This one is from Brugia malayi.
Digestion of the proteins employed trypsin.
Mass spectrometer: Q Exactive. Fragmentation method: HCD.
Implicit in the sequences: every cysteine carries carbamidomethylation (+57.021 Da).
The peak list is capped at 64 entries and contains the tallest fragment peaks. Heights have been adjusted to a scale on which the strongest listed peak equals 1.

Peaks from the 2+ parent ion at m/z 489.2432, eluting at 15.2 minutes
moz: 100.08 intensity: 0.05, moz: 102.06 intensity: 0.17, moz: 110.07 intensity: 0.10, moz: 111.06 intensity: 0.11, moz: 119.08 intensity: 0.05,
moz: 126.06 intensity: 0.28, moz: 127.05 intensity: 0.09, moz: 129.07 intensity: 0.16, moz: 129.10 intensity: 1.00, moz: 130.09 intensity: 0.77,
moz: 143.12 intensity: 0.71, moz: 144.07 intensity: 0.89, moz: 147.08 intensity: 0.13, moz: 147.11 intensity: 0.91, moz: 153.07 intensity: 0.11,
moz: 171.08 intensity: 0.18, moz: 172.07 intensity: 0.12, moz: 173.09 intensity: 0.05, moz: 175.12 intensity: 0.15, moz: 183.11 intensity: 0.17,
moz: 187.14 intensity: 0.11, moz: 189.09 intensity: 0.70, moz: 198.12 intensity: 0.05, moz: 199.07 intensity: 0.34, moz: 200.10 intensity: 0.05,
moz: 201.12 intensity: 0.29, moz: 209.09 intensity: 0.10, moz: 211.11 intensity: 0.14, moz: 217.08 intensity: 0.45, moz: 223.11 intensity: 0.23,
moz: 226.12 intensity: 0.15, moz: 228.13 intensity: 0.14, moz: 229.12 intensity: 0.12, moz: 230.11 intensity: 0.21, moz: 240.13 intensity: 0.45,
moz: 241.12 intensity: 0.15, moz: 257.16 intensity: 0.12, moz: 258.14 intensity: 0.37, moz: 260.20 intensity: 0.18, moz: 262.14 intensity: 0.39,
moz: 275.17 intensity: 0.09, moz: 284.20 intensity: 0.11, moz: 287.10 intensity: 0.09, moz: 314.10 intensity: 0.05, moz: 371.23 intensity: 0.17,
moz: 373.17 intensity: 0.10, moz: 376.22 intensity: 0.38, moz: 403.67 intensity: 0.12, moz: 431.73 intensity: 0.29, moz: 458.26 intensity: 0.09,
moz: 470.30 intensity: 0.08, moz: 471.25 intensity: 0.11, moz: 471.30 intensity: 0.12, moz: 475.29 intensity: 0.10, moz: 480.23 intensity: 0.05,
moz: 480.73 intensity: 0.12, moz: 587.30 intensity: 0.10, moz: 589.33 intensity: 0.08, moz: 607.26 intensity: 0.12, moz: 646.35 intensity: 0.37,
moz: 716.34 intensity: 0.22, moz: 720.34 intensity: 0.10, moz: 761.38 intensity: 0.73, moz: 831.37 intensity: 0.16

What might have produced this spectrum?
KELTDEDK
Assignment confidence: fairly confident, 95%

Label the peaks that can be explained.
102.06	imm E
129.10	y1-H2O
130.09	y1-NH3
147.11	y1
240.13	b2-H2O
241.12	b2-NH3
258.14	b2
262.14	y2
371.23	b3
373.17	y3-H2O
480.23	precursor-H2O²⁺
480.73	precursor-NH3²⁺
587.30	b5
607.26	y5
716.34	b6
720.34	y6
831.37	b7

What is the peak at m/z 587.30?
What appears at m/z 587.30 is b5, namely the first 5 residues (KELTD), charge 1+.

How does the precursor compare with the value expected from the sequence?
m/z (calc) = 489.2429; error = +0.6 ppm.

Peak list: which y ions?
y1, y2, y5 and y6.

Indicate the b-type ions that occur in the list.
b2, b3, b5, b6 and b7.